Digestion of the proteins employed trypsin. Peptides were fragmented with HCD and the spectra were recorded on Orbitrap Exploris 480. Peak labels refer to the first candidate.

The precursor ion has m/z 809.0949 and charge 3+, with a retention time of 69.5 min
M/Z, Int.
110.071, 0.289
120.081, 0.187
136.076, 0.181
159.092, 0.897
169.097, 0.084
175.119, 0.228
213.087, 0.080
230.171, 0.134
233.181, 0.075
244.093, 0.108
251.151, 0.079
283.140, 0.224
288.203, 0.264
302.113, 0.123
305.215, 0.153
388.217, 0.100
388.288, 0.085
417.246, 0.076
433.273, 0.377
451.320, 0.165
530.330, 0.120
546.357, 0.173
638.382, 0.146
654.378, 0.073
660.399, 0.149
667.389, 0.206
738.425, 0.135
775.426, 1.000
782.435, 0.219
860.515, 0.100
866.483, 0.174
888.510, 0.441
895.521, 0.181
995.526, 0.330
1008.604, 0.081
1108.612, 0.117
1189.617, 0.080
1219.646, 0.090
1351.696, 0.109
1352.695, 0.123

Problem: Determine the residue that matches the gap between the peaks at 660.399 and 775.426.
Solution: The residue matching the gap of 115.027 is aspartate (D), residue mass 115.027.

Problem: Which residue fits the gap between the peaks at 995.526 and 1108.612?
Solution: The distance between the peaks is 113.086, which fits the residue mass of leucine or isoleucine (L/I), 113.084.

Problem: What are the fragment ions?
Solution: {"y1 +R": 175.119, "y2 +L": 288.203, "y3 +E": 417.246, "y4 +L": 530.330, "y5 +H": 667.389, "y6 +A": 738.425, "y7 +Q": 866.483, "y8 +E": 995.526, "y9 +I": 1108.612, "y11 +DQ": 1351.696, "b1 +[+304.2071]-Q": 433.273, "b2 +L": 546.357, "b3 +N": 660.399, "b4 +D": 775.426, "b5 +L": 888.510, "b7 +WD": 1189.617, "y10-NH3": 1219.646, "a5": 860.515, "internal DQ": 244.093, "internal HL": 251.151, "internal WD": 302.113, "H immonium": 110.071, "W immonium": 159.092, "cleaved tag": 305.215, "y11 13C": 1352.695}

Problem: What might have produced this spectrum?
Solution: [+304.2071]-QLNDLWDQIEQAHLELR (0.99)